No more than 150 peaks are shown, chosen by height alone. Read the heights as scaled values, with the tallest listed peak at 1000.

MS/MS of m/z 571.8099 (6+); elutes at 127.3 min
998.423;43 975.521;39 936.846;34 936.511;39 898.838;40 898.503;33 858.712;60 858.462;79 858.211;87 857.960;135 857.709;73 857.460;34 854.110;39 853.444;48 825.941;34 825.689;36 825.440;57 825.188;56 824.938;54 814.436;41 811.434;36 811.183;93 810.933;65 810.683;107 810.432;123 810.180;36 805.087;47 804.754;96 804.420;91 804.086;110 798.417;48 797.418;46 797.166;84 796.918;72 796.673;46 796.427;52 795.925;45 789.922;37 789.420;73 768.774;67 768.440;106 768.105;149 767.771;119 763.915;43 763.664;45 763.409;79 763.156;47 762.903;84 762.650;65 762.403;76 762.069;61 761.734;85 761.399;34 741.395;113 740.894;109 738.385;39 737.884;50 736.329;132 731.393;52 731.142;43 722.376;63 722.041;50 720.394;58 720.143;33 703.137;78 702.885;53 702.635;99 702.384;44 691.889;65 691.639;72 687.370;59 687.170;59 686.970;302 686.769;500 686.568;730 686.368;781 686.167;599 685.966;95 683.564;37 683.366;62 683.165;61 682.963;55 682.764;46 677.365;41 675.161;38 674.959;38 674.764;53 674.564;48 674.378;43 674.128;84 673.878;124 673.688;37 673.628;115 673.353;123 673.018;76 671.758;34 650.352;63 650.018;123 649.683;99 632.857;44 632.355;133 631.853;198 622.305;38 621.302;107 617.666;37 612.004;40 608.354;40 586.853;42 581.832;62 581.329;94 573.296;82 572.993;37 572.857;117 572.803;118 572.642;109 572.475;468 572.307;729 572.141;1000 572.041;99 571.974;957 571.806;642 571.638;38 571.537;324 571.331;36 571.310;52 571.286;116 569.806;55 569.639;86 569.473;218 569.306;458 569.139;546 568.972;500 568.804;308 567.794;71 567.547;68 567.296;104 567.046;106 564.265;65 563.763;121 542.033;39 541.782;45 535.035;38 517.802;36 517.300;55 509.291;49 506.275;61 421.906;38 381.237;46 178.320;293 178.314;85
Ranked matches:
1. ATGMKDDDFKKPIIAIANSFTQFVPGHVHLK (almost certain)
Theoretical neutral mass: 3424.7966 Da | Precursor mass error: +5.6 ppm | Intensity explained: 49% | Residues the ladder does not order: A1-K5, D8-F9, K11-I14, I16-N18, F23-V28, H29-K31
Ions assigned: 572.14 -> parent^6 13C2; 571.97 -> parent^6 13C; 572.31 -> parent^6 13C3; 571.81 -> parent^6; 569.14 -> parent-NH3^6 13C; 568.97 -> parent-NH3^6; 569.31 -> parent-NH3^6 13C2; 568.80 -> parent-H2O^6; 569.47 -> parent-NH3^6 13C3; 631.85 -> y11++; 768.11 -> z21+++ 13C; 632.36 -> y11++ 13C; 736.33 -> c7; 673.35 -> b19+++ 13C; 650.02 -> c18+++ 13C; 563.76 -> c10++; 767.77 -> z21+++; 741.40 -> z13++ 13C; 804.09 -> c22+++; 740.89 -> z13++; 621.30 -> c6; 768.44 -> z21+++ 13C2; 649.68 -> c18+++; 804.75 -> c22+++ 13C2; 685.97 -> parent^5; 581.33 -> y10++; 804.42 -> c22+++ 13C; 761.73 -> c21+++ 13C; 673.02 -> b19+++; 762.40 -> c21+++ 13C3; 789.42 -> c14++; 796.92 -> y14-H2O++; 768.77 -> z21+++ 13C3; 564.27 -> c10++ 13C; 722.38 -> b20+++ 13C; 650.35 -> c18+++ 13C2; 581.83 -> y10++ 13C; 506.28 -> c5; 762.07 -> c21+++ 13C2; 825.44 -> c15++ 13C; 517.30 -> y9++; 824.94 -> c15++; 722.04 -> b20+++; 509.29 -> z9++; 798.42 -> b22+++; 805.09 -> c22+++ 13C3; 381.24 -> z3; 797.42 -> y14-H2O++ 13C; 632.86 -> y11++ 13C2; 998.42 -> c9; 622.31 -> c6 13C; 673.69 -> b19+++ 13C2; 789.92 -> c14++ 13C; 517.80 -> y9++ 13C; 825.94 -> c15++ 13C2; 761.40 -> c21+++

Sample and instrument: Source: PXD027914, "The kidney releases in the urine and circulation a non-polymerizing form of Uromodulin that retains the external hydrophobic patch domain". Experimental condition: organism: Homo sapiens; method: Orbitrap Fusion Lumos, trypsin digest, EThcD. Protein digestion was performed with trypsin. The peptide ions were fragmented by EThcD.